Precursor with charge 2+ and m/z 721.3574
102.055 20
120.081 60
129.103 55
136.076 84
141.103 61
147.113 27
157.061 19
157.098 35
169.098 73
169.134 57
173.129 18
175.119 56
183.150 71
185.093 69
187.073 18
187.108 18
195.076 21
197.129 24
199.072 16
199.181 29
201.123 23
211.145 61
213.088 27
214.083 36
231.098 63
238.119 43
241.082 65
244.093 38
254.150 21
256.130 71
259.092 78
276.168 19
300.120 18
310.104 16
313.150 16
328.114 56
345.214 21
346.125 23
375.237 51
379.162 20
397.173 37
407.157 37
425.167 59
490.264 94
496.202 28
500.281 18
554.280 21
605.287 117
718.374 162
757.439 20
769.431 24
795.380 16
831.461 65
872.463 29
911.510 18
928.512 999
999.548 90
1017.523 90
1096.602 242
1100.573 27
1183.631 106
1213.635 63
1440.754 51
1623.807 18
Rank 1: EESPAPLLDDVTR (near certain, 99%)
Chemical formula: C61H100N16O24
Monoisotopic mass: 1440.7096 Da
Protein: Uncharacterized protein (SMACR_01282, A0A8S8ZXI4)
Location: 290-302
Organism: Sordaria macrospora
Measured neutral mass: 1440.700 Da
Matched peaks:
102.055 20 a1
120.081 60 none
129.103 55 none
136.076 84 none
141.103 61 int PA-CO
147.113 27 none
157.061 19 none
157.098 35 int SP-CO
169.098 73 int PA
169.134 57 none
173.129 18 int VT-CO
175.119 56 y1
183.150 71 int PL-CO
185.093 69 int SP
187.073 18 none
187.108 18 none
195.076 21 none
197.129 24 none
199.072 16 none
199.181 29 none
201.123 23 int VT
211.145 61 int PL
213.088 27 none
214.083 36 none
231.098 63 a2
238.119 43 int SPA-H2O
241.082 65 b2-H2O
244.093 38 none
254.150 21 none
256.130 71 int SPA
259.092 78 b2
276.168 19 y2
300.120 18 none
310.104 16 none
313.150 16 none
328.114 56 b3-H2O
345.214 21 none
346.125 23 b3
375.237 51 y3
379.162 20 none
397.173 37 none
407.157 37 none
425.167 59 b4-H2O
490.264 94 y4
496.202 28 b5-H2O
500.281 18 y9(2+)
554.280 21 int PLLDD
605.287 117 y5
718.374 162 y6
757.439 20 none
769.431 24 none
795.380 16 none
831.461 65 y7
872.463 29 none
911.510 18 none
928.512 999 y8
999.548 90 y9
1017.523 90 none
1096.602 242 y10
1100.573 27 none
1183.631 106 y11
1213.635 63 none
1440.754 51 none
1623.807 18 none

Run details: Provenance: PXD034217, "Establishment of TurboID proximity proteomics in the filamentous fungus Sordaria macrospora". Source species: Sordaria macrospora. Sample conditions: material: mycelium; medium: Sordaria Westergaard's medium with 50 nM biotin and 40 mg/L arginine; time: 4 days growth; treatment: biotin boost 10 µM, 30 min; extract: biotin affinity purification (Strep-Tactin). Digestion enzyme: trypsin. Acquisition was done on Q Exactive HF. The peak lists were processed by MaxQuant, which moves fragments of known charge to their 1+ m/z.